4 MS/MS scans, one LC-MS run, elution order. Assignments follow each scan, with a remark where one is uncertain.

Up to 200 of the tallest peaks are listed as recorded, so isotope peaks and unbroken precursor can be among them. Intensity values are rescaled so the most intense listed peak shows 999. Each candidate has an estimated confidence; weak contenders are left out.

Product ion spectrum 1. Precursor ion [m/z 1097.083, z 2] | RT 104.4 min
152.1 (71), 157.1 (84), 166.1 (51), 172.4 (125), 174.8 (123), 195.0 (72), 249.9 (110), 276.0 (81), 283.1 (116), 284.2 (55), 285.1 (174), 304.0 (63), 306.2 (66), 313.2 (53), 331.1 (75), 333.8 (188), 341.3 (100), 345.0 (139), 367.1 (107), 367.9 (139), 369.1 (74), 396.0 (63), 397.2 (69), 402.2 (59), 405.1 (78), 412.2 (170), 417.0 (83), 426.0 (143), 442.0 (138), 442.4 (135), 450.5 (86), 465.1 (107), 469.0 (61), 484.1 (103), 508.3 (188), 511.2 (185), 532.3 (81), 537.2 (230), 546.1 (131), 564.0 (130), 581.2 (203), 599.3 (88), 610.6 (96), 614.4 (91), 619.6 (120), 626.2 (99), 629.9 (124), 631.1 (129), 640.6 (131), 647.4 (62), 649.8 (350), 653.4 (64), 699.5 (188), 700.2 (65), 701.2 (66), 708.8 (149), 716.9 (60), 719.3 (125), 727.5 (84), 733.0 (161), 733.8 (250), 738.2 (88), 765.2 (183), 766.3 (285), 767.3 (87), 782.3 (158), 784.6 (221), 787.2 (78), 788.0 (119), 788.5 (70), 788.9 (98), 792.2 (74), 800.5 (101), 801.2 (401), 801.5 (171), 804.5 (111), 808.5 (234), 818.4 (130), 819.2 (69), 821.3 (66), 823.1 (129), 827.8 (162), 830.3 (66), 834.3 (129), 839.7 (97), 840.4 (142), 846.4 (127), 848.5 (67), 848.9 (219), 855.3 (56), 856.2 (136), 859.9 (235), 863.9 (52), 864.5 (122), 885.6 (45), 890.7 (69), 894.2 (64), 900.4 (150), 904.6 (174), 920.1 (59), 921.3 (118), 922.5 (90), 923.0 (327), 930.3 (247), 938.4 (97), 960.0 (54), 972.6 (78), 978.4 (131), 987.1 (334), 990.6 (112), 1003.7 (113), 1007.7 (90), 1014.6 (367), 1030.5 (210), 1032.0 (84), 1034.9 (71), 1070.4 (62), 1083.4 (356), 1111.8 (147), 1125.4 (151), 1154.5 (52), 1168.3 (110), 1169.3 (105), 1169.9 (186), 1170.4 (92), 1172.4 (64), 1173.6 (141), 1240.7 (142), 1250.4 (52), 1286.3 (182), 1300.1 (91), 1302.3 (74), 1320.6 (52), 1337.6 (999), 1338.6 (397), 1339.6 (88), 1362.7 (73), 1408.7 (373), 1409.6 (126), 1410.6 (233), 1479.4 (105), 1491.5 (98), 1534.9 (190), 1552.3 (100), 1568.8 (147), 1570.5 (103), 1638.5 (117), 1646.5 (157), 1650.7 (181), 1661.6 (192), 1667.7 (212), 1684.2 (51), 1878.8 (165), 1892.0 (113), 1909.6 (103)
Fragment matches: 304.0 = y2+, 417.0 = y3+, 532.3 = y4+, 700.2 = y6+, 801.2 = y7+, 1240.7 = y12+, 1337.6 = y13+, 1408.7 = y14+, 1667.7 = y17+, 834.3 = y17++, 397.2 = b4+, 626.2 = b6+, 855.3 = b9+, 1320.6 = y13-NH3+, 508.3 = b5-NH3+, 766.3 = b8-H2O+, 157.1 = a2+ or y1-H2O+, 1338.6 = y13+ isotope, 1409.6 = y14+ isotope
Top hit: IAVLQTSAAPAPGVDTPADLER as its M+1 isotope (medium, 65%)

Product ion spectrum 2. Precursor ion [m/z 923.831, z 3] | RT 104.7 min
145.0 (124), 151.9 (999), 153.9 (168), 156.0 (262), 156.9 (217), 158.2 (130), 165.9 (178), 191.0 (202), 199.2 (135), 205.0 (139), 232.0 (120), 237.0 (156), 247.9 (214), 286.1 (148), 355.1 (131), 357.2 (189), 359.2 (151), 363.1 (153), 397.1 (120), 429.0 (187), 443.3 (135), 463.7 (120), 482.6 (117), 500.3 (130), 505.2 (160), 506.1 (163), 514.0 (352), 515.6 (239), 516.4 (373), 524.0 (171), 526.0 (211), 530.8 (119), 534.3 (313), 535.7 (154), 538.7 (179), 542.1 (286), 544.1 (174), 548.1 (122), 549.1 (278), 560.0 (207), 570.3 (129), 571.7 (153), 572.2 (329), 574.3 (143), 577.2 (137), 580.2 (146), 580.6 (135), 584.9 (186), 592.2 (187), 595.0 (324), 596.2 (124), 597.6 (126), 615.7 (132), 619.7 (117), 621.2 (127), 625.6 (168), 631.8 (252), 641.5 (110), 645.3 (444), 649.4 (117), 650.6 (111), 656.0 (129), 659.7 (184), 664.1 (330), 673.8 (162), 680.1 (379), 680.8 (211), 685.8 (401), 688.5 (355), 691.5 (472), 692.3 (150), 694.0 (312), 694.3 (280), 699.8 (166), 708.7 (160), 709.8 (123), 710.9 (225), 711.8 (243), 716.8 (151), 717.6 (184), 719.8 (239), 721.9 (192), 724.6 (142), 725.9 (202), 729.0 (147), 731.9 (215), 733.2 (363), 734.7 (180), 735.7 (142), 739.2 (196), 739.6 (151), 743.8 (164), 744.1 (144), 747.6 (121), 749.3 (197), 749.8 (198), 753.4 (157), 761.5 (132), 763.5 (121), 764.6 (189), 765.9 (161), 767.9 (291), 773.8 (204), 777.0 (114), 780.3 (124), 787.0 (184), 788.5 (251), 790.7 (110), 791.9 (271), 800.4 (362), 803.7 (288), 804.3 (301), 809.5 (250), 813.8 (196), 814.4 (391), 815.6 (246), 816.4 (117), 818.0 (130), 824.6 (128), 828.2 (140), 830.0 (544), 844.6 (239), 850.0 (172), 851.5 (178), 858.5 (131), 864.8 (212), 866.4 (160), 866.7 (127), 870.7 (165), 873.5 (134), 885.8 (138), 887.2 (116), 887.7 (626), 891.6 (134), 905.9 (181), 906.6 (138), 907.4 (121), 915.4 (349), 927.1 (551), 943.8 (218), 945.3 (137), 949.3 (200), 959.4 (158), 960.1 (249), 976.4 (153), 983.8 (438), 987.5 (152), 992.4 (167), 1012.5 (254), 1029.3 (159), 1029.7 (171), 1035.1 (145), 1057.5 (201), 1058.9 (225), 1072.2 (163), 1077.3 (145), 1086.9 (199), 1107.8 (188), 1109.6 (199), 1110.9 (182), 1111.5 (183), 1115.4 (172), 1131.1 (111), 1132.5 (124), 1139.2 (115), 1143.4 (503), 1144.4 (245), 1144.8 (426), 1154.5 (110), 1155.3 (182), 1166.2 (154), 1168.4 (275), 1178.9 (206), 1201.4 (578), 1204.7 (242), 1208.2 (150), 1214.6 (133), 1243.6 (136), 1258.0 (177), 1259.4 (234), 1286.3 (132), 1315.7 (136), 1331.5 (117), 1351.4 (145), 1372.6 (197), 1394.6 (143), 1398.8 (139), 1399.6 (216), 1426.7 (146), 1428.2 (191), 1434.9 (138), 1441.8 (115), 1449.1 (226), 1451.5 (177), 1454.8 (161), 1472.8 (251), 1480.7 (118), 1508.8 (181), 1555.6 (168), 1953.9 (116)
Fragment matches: 505.2 = y5+, 592.2 = y6+, 691.5 = y7+, 804.3 = y8+, 1029.7 = y10+, 1143.4 = y11+, 1398.8 = y14+, 787.0 = y16++, 1115.4 = y22++, 685.8 = b14++, 1441.8 = b15+, 813.8 = b17++, 870.7 = b18++, 199.2 = a2+, 743.8 = y15++ or y22+++, 1214.6 = y12+ or y25++, 1144.4 = y11+ isotope
Top hit: LLNAGADKISVNSSAIANPQLVSDATAK as its M+1 isotope (medium, 70%)

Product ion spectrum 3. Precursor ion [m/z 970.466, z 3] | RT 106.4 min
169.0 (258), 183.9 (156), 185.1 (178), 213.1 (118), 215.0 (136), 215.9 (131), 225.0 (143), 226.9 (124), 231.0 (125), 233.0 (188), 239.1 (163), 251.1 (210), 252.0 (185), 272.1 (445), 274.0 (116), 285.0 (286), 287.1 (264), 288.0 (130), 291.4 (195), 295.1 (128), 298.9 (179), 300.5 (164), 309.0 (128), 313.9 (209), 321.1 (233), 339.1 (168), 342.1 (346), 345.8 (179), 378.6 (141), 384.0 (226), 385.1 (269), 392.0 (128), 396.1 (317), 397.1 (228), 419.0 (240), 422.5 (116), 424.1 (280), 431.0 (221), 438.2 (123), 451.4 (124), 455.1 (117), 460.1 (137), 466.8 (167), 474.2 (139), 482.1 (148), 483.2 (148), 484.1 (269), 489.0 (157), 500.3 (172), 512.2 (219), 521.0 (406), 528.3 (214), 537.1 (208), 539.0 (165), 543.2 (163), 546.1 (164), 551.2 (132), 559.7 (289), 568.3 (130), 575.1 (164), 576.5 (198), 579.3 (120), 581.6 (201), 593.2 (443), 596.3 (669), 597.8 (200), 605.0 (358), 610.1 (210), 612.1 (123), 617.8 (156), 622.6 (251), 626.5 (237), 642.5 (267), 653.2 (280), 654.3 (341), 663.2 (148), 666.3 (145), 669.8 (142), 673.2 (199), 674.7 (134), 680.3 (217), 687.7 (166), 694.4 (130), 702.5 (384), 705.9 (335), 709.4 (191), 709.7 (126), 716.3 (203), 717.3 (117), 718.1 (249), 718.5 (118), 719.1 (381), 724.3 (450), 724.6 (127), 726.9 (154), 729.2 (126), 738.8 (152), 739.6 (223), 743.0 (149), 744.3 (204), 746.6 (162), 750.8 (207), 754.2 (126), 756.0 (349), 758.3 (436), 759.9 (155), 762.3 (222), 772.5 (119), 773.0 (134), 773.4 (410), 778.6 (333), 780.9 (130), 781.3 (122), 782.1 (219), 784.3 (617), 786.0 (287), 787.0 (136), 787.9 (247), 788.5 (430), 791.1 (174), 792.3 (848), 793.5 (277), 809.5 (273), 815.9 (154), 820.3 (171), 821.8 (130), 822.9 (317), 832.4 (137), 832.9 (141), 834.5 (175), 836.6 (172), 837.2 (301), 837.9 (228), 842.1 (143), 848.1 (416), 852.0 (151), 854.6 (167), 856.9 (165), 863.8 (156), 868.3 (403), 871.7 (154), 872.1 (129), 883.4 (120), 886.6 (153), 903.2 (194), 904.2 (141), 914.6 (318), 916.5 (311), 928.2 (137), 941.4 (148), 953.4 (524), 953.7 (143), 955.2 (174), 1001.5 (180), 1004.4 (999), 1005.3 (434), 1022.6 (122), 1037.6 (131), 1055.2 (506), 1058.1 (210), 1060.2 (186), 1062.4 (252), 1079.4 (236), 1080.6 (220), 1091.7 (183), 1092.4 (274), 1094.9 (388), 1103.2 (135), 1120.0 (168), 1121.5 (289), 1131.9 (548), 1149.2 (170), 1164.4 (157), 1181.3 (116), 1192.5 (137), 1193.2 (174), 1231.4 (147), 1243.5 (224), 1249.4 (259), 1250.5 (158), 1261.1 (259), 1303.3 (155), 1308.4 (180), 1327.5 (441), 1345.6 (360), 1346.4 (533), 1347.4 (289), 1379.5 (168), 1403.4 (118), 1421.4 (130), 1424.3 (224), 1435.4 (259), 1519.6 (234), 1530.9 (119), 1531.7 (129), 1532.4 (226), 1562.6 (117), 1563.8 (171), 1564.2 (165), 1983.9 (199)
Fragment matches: 272.1 = y2+, 500.3 = y4+, 792.3 = y6+, 1004.4 = y8+, 1345.6 = y11+, 914.6 = y16++, 484.1 = b5+, 744.3 = b7+, 1079.4 = b10+, 718.1 = b14++, 782.1 = b15++, 239.1 = b2-H2O+, 385.1 = y3+ or b4+, 1005.3 = y8+ isotope
Top hit: QKGAVPYAYTANLGQPDEPDYEDIPR as its M+2 isotope (high, 98%)
Modified residues: none
Monoisotopic mass: 2906.3723 Da
Stretches of unproven order: Q1-V5, P6-Y7, A8-T10, A11-G14, P16-E18, P19-D20, Y21-E22, D23-I24, P25-R26

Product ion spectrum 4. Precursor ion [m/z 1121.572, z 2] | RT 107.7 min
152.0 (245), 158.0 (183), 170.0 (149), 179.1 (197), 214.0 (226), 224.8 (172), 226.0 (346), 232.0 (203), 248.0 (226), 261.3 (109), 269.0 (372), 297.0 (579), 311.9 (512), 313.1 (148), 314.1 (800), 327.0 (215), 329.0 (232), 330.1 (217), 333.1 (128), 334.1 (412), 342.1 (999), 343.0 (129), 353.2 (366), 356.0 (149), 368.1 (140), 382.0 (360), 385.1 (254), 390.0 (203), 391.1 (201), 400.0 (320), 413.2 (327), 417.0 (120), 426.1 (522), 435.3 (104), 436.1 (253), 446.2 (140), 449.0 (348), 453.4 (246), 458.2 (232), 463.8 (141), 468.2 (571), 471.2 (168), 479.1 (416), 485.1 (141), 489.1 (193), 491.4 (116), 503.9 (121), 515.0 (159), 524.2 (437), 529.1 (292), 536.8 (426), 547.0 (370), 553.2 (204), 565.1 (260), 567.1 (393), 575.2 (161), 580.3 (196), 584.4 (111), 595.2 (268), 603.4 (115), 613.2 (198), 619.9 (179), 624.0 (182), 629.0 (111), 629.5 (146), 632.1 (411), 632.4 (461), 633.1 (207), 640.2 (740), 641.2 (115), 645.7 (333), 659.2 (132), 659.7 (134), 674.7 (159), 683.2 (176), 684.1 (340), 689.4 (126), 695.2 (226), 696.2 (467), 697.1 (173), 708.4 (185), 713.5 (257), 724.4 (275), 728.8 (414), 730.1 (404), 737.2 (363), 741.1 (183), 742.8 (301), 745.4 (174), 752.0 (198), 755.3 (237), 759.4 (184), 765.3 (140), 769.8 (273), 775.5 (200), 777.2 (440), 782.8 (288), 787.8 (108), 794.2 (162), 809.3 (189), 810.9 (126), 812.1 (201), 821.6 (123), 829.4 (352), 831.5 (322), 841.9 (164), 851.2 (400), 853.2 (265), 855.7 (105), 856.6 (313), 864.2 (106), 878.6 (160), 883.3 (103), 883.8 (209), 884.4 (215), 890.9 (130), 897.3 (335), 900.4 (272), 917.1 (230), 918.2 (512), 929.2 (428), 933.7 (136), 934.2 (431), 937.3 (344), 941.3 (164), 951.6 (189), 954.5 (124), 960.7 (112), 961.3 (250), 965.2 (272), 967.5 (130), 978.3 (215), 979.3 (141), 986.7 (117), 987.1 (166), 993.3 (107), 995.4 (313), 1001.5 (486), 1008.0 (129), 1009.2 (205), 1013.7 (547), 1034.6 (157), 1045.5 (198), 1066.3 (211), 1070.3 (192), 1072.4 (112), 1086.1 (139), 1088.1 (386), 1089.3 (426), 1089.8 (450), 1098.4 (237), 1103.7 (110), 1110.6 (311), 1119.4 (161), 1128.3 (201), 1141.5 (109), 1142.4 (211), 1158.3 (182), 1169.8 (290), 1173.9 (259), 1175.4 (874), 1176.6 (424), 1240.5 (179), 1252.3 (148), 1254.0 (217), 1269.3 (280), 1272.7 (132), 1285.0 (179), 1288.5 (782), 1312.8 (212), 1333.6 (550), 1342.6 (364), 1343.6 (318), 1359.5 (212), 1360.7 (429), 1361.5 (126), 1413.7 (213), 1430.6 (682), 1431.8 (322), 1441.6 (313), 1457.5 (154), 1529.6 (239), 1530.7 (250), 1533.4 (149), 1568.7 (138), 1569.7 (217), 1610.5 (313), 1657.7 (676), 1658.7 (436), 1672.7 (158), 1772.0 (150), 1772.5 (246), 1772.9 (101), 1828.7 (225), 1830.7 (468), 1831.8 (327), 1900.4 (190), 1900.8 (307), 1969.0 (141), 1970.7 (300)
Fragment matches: 333.1 = y3+, 446.2 = y4+, 575.2 = y5+, 632.1 = y6+, 745.4 = y7+, 1175.4 = y11+, 1288.5 = y12+, 1359.5 = y13+, 1430.6 = y14+, 1529.6 = y15+, 765.3 = y15++, 1657.7 = y17+, 829.4 = y17++, 1900.8 = y20+, 342.1 = b5+, 413.2 = b6+, 812.1 = b11+, 883.3 = b12+, 1413.7 = y14-NH3+, 567.1 = b8-H2O+, 695.2 = b10-H2O+, 696.2 = b10-NH3+, 314.1 = a5+, 385.1 = a6+, 697.1 = b10-NH3+ isotope, 1431.8 = y14+ isotope, 1530.7 = y15+ isotope, 1658.7 = y17+ isotope
Top hit: GAAAAAGN[Deamidated]GAVAALSQSQLGELGEK (low, 45%)

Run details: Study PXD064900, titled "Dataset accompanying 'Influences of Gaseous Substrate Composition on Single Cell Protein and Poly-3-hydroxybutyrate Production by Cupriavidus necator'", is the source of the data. The biological material was derived from Cupriavidus necator H16. Cell lysis and trypsin digestion by pressure cycling; nanoLC 240 min on Ultimate 3000 with Orbitrap Fusion Lumos, data-dependent OT-IT acquisition; label-free quantification in Proteome Discoverer. The digesting enzyme was trypsin. MS instrument: Orbitrap Fusion Lumos. The fragment scans are low resolution (about ±0.5 m/z).